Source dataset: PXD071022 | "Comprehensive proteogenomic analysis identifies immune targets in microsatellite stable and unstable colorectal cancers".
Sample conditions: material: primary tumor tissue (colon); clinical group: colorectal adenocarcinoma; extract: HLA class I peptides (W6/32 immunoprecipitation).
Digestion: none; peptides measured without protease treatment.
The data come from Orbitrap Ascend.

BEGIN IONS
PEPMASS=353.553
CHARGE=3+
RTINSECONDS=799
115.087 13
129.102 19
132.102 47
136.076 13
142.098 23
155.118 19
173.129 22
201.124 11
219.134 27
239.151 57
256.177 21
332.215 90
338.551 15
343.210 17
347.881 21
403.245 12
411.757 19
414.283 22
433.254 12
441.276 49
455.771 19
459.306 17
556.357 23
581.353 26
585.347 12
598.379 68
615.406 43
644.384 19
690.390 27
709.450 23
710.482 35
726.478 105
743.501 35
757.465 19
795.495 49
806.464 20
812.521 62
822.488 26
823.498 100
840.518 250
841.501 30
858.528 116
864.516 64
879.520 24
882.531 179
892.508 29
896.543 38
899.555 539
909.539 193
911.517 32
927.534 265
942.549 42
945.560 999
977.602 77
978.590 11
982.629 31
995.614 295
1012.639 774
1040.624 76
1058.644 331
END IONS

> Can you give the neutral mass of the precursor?
1057.637 Da, the result of (m/z minus 1.00728) times 3.

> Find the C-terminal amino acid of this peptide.
It is leucine or isoleucine (L/I).

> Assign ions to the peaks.
- y1, 132.102
- y2-H2O, 201.124
- y2, 219.134
- b2-NH3, 239.151
- b2, 256.177
- b3, 343.210
- parent-NH3+++, 347.881
- b7-H2O++, 411.757
- b5-NH3, 581.353
- b5, 598.379
- b6-NH3, 709.450
- b6, 726.478
- a7, 812.521
- b7-NH3, 823.498
- b7, 840.518
- b8-H2O, 909.539
- y8-NH3, 942.549
- parent, 1058.644

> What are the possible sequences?
VRSVRKNSL (high, 99%)

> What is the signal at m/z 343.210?
Peak m/z 343.210 -> b3: the first 3 residues (VRS), charge 1+.

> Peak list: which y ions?
y1 and y2.

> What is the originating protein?
DNA-binding protein inhibitor ID-2 (ID2, Q02363), residues 7 to 15.

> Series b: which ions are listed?
b2, b3, b5, b6 and b7.